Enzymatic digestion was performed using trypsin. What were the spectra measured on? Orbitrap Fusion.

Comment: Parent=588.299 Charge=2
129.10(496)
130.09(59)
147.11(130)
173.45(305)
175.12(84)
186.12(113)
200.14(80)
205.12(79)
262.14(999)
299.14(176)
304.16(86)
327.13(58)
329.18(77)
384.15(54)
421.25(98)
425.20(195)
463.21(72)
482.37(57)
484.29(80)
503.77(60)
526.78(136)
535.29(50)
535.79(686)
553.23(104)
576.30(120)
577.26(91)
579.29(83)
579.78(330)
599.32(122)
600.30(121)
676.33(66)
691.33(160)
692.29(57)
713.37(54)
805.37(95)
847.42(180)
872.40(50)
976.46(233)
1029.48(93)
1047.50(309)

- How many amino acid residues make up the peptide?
  It contains 11 residues.

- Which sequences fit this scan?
  KAEGVDLSNDK
Probability correct: 0.99

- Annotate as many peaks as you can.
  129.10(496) [y1-18]
130.09(59) [y1-17]
147.11(130) [y1]
173.45(305) [?]
175.12(84) [?]
186.12(113) [?]
200.14(80) [b2]
205.12(79) [?]
262.14(999) [y2]
299.14(176) [?]
304.16(86) [?]
327.13(58) [?]
329.18(77) [b3]
384.15(54) [?]
421.25(98) [?]
425.20(195) [?]
463.21(72) [y4]
482.37(57) [?]
484.29(80) [?]
503.77(60) [?]
526.78(136) [?]
535.29(50) [?]
535.79(686) [?]
553.23(104) [?]
576.30(120) [y5]
577.26(91) [?]
579.29(83) [parent-18^2]
579.78(330) [parent-17^2]
599.32(122) [?]
600.30(121) [b6]
676.33(66) [?]
691.33(160) [y6]
692.29(57) [?]
713.37(54) [b7]
805.37(95) [?]
847.42(180) [y8]
872.40(50) [?]
976.46(233) [y9]
1029.48(93) [b10]
1047.50(309) [y10]

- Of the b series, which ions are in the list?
  b2, b3, b6, b7 and b10.

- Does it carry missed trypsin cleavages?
  1 missed, following K1.